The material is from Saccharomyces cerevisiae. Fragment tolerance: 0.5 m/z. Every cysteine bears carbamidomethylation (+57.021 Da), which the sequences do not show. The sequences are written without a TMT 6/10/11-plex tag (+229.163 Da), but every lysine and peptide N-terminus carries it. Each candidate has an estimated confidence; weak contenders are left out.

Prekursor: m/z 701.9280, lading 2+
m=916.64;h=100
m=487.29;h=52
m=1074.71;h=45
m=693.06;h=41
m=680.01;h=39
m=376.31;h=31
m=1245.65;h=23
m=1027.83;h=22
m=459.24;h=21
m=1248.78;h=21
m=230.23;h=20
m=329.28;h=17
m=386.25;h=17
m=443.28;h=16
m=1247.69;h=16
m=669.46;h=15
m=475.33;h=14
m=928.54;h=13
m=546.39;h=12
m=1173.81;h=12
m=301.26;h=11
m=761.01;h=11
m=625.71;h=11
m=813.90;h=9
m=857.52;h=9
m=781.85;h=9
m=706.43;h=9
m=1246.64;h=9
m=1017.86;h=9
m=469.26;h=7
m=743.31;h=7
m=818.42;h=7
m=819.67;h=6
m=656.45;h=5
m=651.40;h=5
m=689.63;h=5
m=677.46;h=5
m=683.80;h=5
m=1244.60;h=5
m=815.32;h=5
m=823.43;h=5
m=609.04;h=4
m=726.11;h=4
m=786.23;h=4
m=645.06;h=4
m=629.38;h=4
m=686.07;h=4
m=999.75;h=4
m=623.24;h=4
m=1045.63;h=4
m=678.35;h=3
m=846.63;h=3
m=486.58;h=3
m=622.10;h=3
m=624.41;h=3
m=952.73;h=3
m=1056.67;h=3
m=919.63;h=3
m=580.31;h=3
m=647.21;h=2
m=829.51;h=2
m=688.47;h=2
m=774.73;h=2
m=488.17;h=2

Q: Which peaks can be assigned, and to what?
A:
y1 376.31
y2 475.33
y3 546.39
y4 706.43
y6 916.64
y8 1074.71
b1 329.28
b2 386.25
b3 487.29
b6 857.52
b7 928.54
y4-H2O 688.47
y8-H2O 1056.67
b3-H2O 469.26
a1 301.26
a5 669.46
a6 829.51
a3 or y6(2+) 459.24
precursor-H2O(2+) 693.06
b3 isotope 488.17

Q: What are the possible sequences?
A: VGTPICAVK [0.99]

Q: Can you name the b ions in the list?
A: b1, b2, b3, b6 and b7.

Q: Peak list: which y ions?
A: y1, y2, y3, y4, y6 and y8.